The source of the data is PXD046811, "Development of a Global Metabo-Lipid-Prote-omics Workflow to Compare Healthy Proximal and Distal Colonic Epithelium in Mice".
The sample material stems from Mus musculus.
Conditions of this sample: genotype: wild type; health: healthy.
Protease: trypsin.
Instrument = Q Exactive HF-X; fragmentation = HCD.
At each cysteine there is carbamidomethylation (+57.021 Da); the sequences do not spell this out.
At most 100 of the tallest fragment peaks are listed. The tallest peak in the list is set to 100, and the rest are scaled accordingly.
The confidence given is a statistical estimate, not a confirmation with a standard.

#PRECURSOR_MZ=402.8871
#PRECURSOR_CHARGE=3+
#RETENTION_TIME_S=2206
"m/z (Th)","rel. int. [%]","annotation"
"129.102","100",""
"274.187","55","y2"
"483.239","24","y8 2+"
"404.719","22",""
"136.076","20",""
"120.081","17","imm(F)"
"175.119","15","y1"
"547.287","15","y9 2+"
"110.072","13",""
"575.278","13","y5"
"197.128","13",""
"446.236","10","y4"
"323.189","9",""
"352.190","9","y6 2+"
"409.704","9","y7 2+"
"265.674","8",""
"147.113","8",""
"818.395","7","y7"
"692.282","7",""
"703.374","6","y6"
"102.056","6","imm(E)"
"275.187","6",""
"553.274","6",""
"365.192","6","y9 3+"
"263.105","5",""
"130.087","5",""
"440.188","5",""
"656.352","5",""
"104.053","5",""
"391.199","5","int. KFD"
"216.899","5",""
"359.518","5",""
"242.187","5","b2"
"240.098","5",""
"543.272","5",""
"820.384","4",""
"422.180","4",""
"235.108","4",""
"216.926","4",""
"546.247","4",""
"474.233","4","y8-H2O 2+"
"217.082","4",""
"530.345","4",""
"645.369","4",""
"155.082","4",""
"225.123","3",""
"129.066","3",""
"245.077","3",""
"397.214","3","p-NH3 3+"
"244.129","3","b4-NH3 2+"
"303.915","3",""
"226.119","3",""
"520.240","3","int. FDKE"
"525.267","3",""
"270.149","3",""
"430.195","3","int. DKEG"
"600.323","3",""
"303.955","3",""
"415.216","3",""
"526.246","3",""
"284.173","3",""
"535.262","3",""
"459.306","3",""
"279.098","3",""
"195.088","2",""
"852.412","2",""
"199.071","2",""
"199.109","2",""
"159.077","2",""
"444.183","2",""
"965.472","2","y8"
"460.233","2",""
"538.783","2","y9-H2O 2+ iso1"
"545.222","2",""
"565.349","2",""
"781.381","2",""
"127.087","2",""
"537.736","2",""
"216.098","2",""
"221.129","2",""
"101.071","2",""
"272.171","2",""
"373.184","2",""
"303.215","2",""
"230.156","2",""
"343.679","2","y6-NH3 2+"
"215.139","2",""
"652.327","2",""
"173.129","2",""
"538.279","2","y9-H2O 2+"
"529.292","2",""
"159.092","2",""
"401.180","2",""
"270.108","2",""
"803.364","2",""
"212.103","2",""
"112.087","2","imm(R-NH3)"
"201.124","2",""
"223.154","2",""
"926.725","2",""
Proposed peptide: LKFDKEGDVR
Assignment confidence: firm, 99%
Modified residues: none
Elemental formula: C53H87N15O17
Bond coverage: 8 of 9
Organism: Mus musculus
Measured neutral mass: 1205.639 Da
Order taken from the database: G7-D8